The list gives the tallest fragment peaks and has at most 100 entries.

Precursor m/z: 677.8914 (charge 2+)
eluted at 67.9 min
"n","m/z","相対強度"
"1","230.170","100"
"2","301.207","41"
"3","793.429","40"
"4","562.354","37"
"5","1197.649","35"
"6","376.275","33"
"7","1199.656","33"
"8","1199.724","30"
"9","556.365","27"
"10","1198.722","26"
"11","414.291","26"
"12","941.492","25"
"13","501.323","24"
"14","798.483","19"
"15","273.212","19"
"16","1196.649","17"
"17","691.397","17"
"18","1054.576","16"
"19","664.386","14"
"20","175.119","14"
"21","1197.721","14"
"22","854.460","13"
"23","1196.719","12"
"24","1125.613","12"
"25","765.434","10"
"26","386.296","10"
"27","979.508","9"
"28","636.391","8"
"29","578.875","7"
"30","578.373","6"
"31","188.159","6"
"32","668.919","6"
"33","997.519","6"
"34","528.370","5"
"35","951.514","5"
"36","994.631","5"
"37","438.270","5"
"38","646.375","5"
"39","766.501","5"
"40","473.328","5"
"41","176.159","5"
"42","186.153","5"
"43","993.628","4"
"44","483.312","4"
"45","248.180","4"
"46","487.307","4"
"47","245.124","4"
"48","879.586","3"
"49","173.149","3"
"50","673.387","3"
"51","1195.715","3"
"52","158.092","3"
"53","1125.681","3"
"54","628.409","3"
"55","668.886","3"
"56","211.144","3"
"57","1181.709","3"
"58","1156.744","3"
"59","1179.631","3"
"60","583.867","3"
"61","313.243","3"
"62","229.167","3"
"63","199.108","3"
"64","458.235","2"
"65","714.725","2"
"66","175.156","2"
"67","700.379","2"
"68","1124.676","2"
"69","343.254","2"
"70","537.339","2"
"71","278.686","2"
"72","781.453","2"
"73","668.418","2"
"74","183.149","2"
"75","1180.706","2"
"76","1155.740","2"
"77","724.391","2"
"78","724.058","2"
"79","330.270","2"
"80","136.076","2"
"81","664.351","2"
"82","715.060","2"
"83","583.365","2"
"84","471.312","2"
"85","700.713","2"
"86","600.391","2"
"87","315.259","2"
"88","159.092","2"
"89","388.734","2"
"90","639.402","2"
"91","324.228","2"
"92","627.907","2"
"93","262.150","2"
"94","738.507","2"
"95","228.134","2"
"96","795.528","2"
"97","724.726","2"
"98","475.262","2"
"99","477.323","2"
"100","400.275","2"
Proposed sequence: (+229.16)-ALSYEWK(+229.16) (confidence 99%)
Chemical formula: C59[13C]8H101N11[15N]2O16; Calculated mass: 1353.7698 Da; Bonds covered: 6 of 6; From protein: non-specific serine/threonine protein kinase (AMPKalpha, Q5U118); Protein positions: 483-489; Species: Drosophila melanogaster; Measured neutral mass: 1353.768 Da; Residues whose order the peaks leave open: none
Annotated peaks: 376.275 (y1) | 562.354 (y2) | 691.397 (y3) | 854.460 (y4) | 941.492 (y5) | 1054.576 (y6) | 301.207 (b1) | 414.291 (b2) | 501.323 (b3) | 664.386 (b4) | 793.429 (b5) | 979.508 (b6) | 673.387 (y3-H2O) | 483.312 (b3-H2O) | 646.375 (b4-H2O) | 273.212 (a1) | 386.296 (a2) | 473.328 (a3) | 636.391 (a4) | 765.434 (a5) | 951.514 (a6) | 668.886 (p-H2O 2+) | 136.076 (Imm-Y) | 159.092 (Imm-W) | 230.170 (cleaved tag)

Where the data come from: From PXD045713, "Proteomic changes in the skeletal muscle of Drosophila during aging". Derived from Drosophila melanogaster. Recorded for this sample: run type: fraction series; strain: w1118; material: thorax (skeletal muscle), male; mixed conditions: age 1 week and 8 weeks; fraction: 1. Enzymatic digestion was performed using trypsin. Acquisition: HCD on Orbitrap Fusion.